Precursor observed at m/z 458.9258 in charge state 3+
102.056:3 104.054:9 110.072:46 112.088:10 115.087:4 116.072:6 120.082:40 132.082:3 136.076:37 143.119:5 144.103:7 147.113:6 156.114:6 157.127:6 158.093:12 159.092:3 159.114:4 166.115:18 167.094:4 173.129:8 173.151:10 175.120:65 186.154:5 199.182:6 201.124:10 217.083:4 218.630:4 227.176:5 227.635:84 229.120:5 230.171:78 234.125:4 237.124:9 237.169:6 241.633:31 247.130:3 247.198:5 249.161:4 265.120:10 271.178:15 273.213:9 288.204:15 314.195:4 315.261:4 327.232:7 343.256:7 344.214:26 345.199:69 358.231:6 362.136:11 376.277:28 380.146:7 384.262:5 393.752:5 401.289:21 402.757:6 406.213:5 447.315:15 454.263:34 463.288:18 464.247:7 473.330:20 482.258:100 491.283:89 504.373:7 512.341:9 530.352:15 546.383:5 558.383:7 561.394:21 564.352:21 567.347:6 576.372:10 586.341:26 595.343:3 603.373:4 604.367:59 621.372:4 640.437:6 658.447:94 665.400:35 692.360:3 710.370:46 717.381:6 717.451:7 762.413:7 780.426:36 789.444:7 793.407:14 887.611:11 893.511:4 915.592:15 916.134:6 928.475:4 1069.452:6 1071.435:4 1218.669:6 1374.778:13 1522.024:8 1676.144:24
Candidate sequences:
* (+229.16)-DHLDTYLLR (prob. 0.99)
Mods: a TMT 6/10/11-plex tag on the N-terminus
Molecular formula: C59[13C]4H100N15[15N]O18
Intensity explained: 44%
Organism: Cupriavidus necator
Observed mass: 1373.756 Da
Residues the ladder does not order: none
Fragment matches: 482.26 [b2+], 230.17 [cleaved tag], 345.20 [b1+], 175.12 [y1+], 110.07 [immonium H], 710.37 [b4+], 136.08 [immonium Y], 780.43 [y6+], 665.40 [y5+], 454.26 [a2+], 241.63 [b2++], 564.35 [y4+], 401.29 [y3+], 288.20 [y2+], 271.18 [y2-NH3+], 793.41 [b5-H2O+], 158.09 [y1-NH3+], 362.14 [internal-DTY-H2O], 112.09 [immonium R-NH3], 762.41 [y6-H2O+], 380.15 [internal-DTY], 464.25 [b2-H2O+], 567.35 [a3+], 384.26 [y3-NH3+], 406.21 [b5++], 893.51 [y7+], 692.36 [b4-H2O+], 595.34 [b3+]

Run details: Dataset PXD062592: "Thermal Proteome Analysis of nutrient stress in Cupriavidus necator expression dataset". Sample origin: Cupriavidus necator H16. Experimental condition: strain: H16; material: cells. Peptides were produced with trypsin as the protease. Recorded on Q Exactive. Note that fragments of known charge are reported as if singly charged.